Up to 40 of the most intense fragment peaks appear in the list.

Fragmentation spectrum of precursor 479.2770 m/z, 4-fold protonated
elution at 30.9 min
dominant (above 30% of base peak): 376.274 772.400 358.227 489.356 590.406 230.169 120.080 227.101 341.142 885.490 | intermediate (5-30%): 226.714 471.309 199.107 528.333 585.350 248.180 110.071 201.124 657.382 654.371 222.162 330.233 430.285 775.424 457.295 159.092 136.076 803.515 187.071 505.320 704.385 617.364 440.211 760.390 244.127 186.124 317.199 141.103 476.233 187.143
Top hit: [+229.1629]-QIGEDLPENVTLK[+229.1629], 0.99
Modifications: a TMT 6/10/11-plex tag on the N-terminus and a TMT 6/10/11-plex tag on K13
Molecular formula: C79[13C]8H146N18[15N]2O27
Bond coverage: 10 of 12
Protein: Omega-6 fatty acid desaturase, chloroplastic (FAD6, P46312)
Species: Arabidopsis thaliana
Order not fixed by the main ion series: P7-E8, N9-V10
Explained peaks:
187.07: internal GE
199.11: internal PE-CO
201.12: internal VT
227.10: internal PE
230.17: whole tag
330.23: a1
341.14: internal PEN
358.23: b1
376.27: y1
440.21: internal PENV
471.31: b2
489.36: y2
528.33: b3
590.41: y3
657.38: b4
772.40: b5
803.52: y5
885.49: b6

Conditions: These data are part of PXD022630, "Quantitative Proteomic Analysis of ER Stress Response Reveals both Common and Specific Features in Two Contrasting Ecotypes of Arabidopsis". This sample is of Arabidopsis thaliana origin. The sample: material: whole seedlings. Digestion enzyme: trypsin. Fragmentation by HCD; spectra measured on Q Exactive.